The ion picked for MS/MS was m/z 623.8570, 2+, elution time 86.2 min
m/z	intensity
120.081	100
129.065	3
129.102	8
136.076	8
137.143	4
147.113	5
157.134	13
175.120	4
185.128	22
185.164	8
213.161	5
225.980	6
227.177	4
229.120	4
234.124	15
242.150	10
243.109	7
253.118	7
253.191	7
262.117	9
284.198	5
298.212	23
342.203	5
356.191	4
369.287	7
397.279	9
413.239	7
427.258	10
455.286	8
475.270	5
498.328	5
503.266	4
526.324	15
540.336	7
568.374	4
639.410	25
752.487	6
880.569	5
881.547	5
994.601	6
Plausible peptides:
* LALVEILQNFS: confident
Mods: none | Calculated monoisotopic mass: 1245.6969 Da | Error: +2.1 ppm | Cleavages seen: 7 of 10 | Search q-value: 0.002 | Cleavage: one end was not made by the enzyme | Order taken from the database: L1-A2, Q8-N9, F10-S11
Assignments: immonium F (120.081); a2 (157.134); b2 (185.128); int(LV-CO) (185.164); int(LV) (213.161); int(IL) (227.177); int(VE) (229.120); int(NF-CO) (234.124); int(LQ) (242.150); int(QN) (243.109); y2 (253.118); int(NF) (262.117); int(ALV) (284.198); b3 (298.212); int(LVE) (342.203); int(LQN) (356.191); a4 (369.287); b4 (397.279); int(ALVE) (413.239); int(LVEI) (455.286); a5 (498.328); b5 (526.324); b6 (639.410); b7 (752.487); b9 (994.601)

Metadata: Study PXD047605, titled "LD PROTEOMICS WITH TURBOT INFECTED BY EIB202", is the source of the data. Organism of origin: Scophthalmus maximus. Conditions of this sample: material: liver lipid droplets; time: 48 hours post-injection; treatment: PBS injection (control). The protein sample was treated with trypsin for digestion. Note that the data were acquired on Q Exactive HF with HCD fragmentation.